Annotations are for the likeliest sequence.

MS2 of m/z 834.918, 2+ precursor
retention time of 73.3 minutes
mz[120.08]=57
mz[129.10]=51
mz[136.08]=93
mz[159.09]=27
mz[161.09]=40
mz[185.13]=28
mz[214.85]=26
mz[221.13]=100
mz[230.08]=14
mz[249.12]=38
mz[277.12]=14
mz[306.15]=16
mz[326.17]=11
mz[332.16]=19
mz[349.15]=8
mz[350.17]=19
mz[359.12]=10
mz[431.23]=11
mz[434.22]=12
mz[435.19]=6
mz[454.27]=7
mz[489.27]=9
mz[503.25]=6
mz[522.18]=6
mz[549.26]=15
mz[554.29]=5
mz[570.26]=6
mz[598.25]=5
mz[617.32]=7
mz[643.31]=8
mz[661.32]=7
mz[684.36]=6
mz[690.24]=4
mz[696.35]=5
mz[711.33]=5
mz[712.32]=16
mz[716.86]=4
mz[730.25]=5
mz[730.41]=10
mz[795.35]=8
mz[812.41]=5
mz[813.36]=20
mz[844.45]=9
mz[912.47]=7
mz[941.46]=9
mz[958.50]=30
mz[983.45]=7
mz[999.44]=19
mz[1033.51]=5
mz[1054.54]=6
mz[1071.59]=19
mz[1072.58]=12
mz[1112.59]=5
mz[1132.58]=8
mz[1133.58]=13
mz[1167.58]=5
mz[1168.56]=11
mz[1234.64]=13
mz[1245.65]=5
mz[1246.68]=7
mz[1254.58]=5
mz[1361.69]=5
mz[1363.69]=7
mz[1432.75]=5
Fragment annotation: 120.08 (imm(F)), 129.10 (y1-H2O), 136.08 (imm(Y)), 306.15 (b3), 435.19 (b4), 489.27 (y4), 570.26 (a5), 598.25 (b5), 617.32 (y5), 711.33 (b6), 730.41 (y6), 844.45 (y7), 941.46 (y8-NH3), 958.50 (y8), 1054.54 (y9-NH3), 1071.59 (y9), 1234.64 (y10), 1363.69 (y11)
Sequence: TGFEYLNNLQNDLK - 0.99
PTMs: none | Theoretical neutral mass: 1667.8155 Da | Intensity explained: 37% | Bonds covered: 8 of 13 | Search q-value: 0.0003 | Source protein: Aminodeoxychorismate lyase (PF3D7_1458400, Q8IKP7) | Taxon: Plasmodium falciparum | Observed mass: 1667.821 Da

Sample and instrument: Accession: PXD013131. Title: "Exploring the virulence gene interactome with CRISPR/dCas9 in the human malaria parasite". The sample is from Plasmodium falciparum 3D7. The sample: strain: 3D7. The protease here was trypsin. MS2 spectra: HCD, acquired on Q Exactive HF-X.